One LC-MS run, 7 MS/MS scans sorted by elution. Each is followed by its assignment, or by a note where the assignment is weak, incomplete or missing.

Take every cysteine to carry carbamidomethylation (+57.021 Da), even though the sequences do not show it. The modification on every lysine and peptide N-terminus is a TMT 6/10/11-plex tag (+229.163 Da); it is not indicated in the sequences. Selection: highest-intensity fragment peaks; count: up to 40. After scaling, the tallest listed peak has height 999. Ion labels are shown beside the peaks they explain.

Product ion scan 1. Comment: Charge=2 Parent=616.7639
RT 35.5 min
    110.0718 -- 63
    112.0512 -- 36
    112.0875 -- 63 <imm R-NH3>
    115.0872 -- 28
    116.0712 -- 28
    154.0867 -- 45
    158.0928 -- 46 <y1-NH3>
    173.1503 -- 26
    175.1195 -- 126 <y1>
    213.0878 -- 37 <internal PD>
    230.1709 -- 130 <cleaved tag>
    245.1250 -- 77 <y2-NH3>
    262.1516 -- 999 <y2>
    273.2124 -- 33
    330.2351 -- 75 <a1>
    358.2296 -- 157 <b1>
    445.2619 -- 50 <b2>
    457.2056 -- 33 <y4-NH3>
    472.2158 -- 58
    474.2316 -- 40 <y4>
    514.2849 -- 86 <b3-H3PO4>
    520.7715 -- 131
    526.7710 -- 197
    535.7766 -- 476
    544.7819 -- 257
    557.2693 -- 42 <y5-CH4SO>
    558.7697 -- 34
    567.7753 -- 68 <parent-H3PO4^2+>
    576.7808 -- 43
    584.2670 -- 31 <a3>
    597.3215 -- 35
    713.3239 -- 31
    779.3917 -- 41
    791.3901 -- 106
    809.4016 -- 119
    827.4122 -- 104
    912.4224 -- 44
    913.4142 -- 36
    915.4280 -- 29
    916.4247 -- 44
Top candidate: QSS(ph)M(ox)PDSR
Estimated confidence: 95%
Modified residues: phosphorylation on S3 and oxidation on M4
Formula: C42[13C]4H79N13[15N]O21PS
Precursor mass error: +2.1 ppm
Intensity explained: 50%
Bond coverage: 5 of 7
Precursor neutral mass: 1231.513 Da
Residues the ladder does not order: S3-M4, P5-D6

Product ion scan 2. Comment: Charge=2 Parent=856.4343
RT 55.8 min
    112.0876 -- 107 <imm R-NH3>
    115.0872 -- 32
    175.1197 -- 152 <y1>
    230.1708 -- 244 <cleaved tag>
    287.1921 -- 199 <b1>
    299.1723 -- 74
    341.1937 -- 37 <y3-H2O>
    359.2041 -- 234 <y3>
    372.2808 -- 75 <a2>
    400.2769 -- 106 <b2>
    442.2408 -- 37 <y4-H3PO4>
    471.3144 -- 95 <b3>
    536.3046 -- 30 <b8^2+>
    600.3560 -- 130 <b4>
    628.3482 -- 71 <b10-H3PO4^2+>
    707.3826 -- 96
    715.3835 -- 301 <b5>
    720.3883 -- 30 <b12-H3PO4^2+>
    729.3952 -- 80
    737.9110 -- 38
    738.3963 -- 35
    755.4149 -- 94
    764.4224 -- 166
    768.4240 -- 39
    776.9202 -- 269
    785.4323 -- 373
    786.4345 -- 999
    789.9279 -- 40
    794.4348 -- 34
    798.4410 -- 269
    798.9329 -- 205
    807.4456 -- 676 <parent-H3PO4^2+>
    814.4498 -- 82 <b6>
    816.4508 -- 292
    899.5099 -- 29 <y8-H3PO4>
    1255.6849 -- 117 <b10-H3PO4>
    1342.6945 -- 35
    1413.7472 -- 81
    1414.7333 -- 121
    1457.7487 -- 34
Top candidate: GLAEDVTRTT(ph)PSR
Estimated confidence: 95%
Modified residues: phosphorylation on T10
Formula: C65[13C]4H120N20[15N]O27P
Precursor mass error: +2.1 ppm
Intensity explained: 45%
Bond coverage: 9 of 12
Precursor neutral mass: 1710.854 Da
Residues the ladder does not order: T7-R8, T9-T10, P11-S12

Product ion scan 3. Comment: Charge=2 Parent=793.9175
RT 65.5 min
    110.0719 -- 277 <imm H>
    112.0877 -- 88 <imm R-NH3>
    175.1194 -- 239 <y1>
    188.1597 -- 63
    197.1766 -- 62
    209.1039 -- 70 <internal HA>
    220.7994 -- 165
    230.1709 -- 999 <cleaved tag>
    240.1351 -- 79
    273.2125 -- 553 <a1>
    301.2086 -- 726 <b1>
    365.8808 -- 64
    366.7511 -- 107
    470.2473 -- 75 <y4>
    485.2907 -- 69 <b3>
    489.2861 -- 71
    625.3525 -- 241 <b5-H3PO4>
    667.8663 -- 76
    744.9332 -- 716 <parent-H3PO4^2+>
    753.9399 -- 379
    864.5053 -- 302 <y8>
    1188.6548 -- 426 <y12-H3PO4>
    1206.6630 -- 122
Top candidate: APSAS(ph)PLAIHASR
Estimated confidence: 85%
Modified residues: phosphorylation on S5
Formula: C63[13C]4H113N19[15N]O22P
Precursor mass error: +1.5 ppm
Intensity explained: 80%
Bond coverage: 5 of 12
Precursor neutral mass: 1585.820 Da
Residues the ladder does not order: P2-S3, A4-S5, P6-I9, H10-S12

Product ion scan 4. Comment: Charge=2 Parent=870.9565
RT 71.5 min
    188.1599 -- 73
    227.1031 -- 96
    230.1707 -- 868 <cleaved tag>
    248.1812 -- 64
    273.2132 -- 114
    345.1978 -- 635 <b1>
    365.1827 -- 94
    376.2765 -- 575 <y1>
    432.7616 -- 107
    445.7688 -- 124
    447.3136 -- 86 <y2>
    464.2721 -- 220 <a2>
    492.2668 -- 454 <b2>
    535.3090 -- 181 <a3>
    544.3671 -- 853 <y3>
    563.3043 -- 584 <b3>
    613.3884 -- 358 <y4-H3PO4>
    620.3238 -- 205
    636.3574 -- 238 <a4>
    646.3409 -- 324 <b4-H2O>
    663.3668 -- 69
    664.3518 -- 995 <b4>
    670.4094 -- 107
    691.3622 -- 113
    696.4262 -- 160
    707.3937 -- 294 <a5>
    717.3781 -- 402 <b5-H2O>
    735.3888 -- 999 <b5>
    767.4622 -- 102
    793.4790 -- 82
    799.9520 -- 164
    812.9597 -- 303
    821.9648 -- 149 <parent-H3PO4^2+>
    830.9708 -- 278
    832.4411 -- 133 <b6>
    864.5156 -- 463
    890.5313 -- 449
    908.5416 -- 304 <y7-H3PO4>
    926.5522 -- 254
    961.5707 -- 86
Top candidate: DFATAPPTS(ph)PAK
Estimated confidence: 98%
Modified residues: phosphorylation on S9
Formula: C70[13C]8H124N15[15N]2O25P
Precursor mass error: +4.8 ppm
Intensity explained: 71%
Bond coverage: 9 of 11
Precursor neutral mass: 1739.898 Da
Residues the ladder does not order: P7-S9

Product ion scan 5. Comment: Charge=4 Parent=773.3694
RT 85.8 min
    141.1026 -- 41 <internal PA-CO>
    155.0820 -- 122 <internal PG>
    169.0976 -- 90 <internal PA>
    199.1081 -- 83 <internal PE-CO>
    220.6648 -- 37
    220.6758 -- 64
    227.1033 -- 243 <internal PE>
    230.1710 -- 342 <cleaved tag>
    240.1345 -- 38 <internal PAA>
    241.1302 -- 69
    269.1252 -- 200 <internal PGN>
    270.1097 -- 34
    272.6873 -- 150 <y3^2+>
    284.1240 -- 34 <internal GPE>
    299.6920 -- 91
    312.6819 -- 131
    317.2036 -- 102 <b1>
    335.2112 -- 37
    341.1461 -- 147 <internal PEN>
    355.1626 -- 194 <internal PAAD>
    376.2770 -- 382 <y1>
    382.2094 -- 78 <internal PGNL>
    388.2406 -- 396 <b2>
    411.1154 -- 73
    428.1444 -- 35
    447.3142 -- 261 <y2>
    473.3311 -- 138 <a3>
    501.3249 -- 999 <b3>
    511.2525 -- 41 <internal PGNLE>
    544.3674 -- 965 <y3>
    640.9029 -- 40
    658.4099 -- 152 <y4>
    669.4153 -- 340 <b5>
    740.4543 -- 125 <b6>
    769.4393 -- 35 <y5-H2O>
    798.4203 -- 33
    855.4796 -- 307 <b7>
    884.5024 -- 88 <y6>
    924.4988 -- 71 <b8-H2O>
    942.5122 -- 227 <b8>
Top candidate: SALPAADSPGNLEDS(ph)DQDGGPENPAK
Estimated confidence: 80%
Other candidates: SALPAADS(ph)PGNLEDSDQDGGPENPAK (10%)
The fragments leave the site open.
Precursor neutral mass: 3089.448 Da

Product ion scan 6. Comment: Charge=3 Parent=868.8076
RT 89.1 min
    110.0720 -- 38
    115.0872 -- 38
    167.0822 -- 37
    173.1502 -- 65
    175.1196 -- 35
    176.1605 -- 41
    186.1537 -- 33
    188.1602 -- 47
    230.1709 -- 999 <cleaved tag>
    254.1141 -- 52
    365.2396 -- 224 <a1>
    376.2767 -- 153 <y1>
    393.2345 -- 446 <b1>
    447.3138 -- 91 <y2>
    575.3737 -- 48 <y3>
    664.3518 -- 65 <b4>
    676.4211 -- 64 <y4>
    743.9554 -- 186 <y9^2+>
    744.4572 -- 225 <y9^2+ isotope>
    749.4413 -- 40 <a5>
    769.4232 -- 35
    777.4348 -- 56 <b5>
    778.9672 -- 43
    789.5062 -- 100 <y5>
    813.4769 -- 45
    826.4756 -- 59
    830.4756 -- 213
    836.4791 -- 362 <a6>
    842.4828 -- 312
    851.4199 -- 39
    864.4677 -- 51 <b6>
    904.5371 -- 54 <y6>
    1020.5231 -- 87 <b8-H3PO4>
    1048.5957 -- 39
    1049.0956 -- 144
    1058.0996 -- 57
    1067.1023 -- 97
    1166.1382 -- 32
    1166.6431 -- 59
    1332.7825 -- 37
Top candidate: YPSSISSS(ph)PQKDLTQAK
Estimated confidence: 85%
Other candidates: YPSSISS(ph)SPQKDLTQAK (15%)
The fragments leave the site open.
Modified residues: phosphorylation on S8
Formula: C103[13C]12H190N24[15N]3O38P
Precursor mass error: +7.4 ppm
Intensity explained: 67%
Bond coverage: 11 of 16
Precursor neutral mass: 2603.401 Da
Residues the ladder does not order: P2-S4, S7-S8, P9-K11

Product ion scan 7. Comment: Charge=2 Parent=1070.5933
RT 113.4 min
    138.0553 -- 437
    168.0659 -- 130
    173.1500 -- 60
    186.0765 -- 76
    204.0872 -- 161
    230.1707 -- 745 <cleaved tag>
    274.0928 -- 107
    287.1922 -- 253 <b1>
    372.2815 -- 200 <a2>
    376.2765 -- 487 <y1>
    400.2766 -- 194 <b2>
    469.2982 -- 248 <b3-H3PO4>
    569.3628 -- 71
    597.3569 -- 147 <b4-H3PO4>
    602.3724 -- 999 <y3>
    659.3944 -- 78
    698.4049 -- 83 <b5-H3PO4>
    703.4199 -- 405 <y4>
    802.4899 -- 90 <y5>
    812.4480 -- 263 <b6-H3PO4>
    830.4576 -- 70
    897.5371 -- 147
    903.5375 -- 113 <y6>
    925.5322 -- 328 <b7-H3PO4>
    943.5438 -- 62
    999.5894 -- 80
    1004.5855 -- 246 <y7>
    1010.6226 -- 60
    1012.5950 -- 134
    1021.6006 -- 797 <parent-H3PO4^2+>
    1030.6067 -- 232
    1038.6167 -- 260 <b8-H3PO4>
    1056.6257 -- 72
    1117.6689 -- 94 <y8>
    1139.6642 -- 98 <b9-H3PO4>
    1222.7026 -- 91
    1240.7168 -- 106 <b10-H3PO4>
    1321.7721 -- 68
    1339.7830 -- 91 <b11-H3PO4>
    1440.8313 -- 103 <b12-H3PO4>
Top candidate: GIS(ph)QTNLITTVTPEK
Estimated confidence: 90%
Other candidates: GISQT(ph)NLITTVTPEK (5%)
The fragments leave the site open.
Modified residues: phosphorylation on S3
Formula: C85[13C]8H161N20[15N]2O32P
Precursor mass error: +5.9 ppm
Intensity explained: 75%
Bond coverage: 9 of 14
Precursor neutral mass: 2139.172 Da
Residues the ladder does not order: S3-L7, P13-E14

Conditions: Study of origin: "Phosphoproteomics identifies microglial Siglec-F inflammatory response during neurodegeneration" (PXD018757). The analysed material came from Mus musculus. The sample: method: TMT labelled, phosphopeptide enrichment, LC-MS/MS. Digestion protease: trypsin. Fragmentation method: HCD.